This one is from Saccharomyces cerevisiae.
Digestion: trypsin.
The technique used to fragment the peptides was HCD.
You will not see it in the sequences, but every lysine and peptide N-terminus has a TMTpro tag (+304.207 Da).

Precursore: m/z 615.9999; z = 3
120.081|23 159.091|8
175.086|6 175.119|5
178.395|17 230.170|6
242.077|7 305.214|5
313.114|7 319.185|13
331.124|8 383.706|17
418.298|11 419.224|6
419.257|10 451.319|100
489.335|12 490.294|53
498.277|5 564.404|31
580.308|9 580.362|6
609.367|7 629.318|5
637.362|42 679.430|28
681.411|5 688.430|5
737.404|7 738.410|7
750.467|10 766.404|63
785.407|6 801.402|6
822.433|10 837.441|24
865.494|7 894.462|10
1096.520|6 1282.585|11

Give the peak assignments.
y1 at 451.319; y2 at 564.404; y3 at 679.430; y4 at 750.467; y5 at 865.494; b1 at 419.257; b2 at 490.294; b3 at 637.362; b4 at 766.404; b5 at 837.441; b6 at 894.462; b8 at 1096.520; b10 at 1282.585; a3 at 609.367; a4 at 738.410; internal AGSD at 331.124; imm(F) at 120.081; whole tag at 305.214

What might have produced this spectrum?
{"NAFEAGSDADIK": "99%"}

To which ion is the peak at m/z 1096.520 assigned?
m/z 1096.520 corresponds to b8, i.e. the first 8 residues (NAFEAGSD), charge 1+.

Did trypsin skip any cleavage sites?
Count: 0.

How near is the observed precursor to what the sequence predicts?
The m/z should be 615.9995 in theory, so the error is +0.7 ppm.